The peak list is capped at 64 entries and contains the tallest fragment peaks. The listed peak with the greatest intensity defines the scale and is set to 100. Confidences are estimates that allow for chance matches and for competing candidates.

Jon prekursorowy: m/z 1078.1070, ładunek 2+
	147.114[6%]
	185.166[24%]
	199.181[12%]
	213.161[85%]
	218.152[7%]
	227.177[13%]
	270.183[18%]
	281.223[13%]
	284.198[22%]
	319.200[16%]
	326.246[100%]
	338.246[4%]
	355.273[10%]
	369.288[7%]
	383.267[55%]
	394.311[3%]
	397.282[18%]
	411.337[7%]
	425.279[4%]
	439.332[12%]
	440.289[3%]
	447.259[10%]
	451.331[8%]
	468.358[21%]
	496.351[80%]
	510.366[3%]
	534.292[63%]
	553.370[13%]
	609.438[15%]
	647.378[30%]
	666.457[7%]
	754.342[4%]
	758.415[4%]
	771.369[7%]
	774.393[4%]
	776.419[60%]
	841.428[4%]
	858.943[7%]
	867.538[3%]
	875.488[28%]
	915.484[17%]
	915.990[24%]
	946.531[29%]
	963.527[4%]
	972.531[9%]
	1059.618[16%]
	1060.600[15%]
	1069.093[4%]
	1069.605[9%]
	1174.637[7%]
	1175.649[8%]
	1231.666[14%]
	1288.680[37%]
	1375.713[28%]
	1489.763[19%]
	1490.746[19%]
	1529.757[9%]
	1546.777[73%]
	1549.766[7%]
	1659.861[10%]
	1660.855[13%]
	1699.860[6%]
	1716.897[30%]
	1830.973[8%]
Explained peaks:
- y1, 147.11
- y2, 218.15
- y3, 319.20
- y4, 447.26
- y5, 534.29
- y6, 647.38
- y7, 776.42
- y8, 875.49
- y9, 946.53
- y10, 1059.62
- y11, 1174.64
- y12, 1231.67
- y13, 1288.68
- y14, 1375.71
- y15, 1489.76
- y16, 1546.78
- y17, 1659.86
- y18, 1716.90
- y18^2, 858.94
- y19^2, 915.48
- b2, 213.16
- b3, 326.25
- b4, 439.33
- b5, 496.35
- b6, 609.44
- b7, 666.46
- b9, 867.54
- y7-H2O, 758.42
- y16-NH3, 1529.76
- y18-NH3, 1699.86
- y20-NH3^2, 963.53
- a2, 185.17
- a4, 411.34
- a5, 468.36
- precursor-H2O^2, 1069.09
- precursor-NH3^2, 1069.61
- internal II-CO, 199.18
- internal II, 227.18
- internal IIG, 284.20
- internal IIIG, 397.28
- y19^2 13C, 915.99
- y11 13C, 1175.65
- y17 13C, 1660.86
Top hit: VIIIGIGNSGGDLAVEISQTAK, 0.99
Chemical formula: C94H163N25O32; Matched intensity: 82%; Measured neutral mass: 2154.199 Da; Residues the ladder does not order: V1-I2

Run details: The biological source of the sample is Homo sapiens. Digestion enzyme: trypsin. Precursor fragmentation: HCD.